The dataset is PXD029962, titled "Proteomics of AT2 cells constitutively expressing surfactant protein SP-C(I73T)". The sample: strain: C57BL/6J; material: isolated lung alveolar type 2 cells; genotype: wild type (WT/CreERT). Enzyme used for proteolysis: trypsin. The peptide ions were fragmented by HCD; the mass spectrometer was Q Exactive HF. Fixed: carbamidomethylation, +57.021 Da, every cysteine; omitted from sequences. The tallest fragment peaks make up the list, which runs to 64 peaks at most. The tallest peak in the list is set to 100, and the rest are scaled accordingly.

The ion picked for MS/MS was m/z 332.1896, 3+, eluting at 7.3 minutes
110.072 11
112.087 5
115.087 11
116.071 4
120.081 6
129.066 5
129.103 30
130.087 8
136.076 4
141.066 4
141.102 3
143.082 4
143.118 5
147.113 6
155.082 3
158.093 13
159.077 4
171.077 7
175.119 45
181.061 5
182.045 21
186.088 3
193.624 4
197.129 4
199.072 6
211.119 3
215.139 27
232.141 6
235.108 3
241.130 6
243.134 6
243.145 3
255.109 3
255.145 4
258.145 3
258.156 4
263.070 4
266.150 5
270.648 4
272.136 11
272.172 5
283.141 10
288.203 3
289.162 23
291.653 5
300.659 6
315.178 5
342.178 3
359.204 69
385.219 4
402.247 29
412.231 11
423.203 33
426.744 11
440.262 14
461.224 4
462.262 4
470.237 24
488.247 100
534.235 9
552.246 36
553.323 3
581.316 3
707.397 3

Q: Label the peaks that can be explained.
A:
175.119	y1
272.172	y2
440.262	y4
426.744	y9++
462.262	y10++
143.082	b2
158.093	y1-NH3
255.145	y2-NH3
707.397	y7-NH3
115.087	a2
112.087	imm R-NH3

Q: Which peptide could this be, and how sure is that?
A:
1. AAGAGARPAPR (good, 95%)

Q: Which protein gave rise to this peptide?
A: Cholinephosphotransferase 1 (Chpt1, Q8C025), residues 2 to 12.

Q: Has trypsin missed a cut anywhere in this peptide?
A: The peptide contains none.

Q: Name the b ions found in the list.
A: b2.